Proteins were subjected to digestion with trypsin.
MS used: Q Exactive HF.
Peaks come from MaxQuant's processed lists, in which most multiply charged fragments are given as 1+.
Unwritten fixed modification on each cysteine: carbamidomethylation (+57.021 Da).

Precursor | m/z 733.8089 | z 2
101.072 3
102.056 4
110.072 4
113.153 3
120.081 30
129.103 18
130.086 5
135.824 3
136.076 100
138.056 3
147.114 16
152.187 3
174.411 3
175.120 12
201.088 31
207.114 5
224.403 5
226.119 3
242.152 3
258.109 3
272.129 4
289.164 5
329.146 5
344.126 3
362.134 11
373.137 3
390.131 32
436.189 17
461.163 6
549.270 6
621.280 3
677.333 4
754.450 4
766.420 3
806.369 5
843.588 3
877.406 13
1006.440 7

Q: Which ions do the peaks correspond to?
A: immonium Y = 136.08; b3 = 390.13; internal AE = 201.09; y1-H2O = 129.10; y3 = 436.19; y1 = 147.11; y7 = 877.41; a3 = 362.13; y8 = 1006.44; y4 = 549.27; b4 = 461.16; y1-NH3 = 130.09; y6 = 806.37; internal AEQ = 329.15; immonium E = 102.06; y5 = 677.33; internal EQ = 258.11; internal QL = 242.15; immonium Q = 101.07

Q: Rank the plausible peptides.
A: [Gln->pyro-Glu]-QDYAEAEQLCEK (99%)

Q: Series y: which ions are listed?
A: y1, y3, y4, y5, y6, y7 and y8.

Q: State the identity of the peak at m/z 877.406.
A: What appears at m/z 877.406 is y7, namely the last 7 residues (AEQLCEK), charge 1+.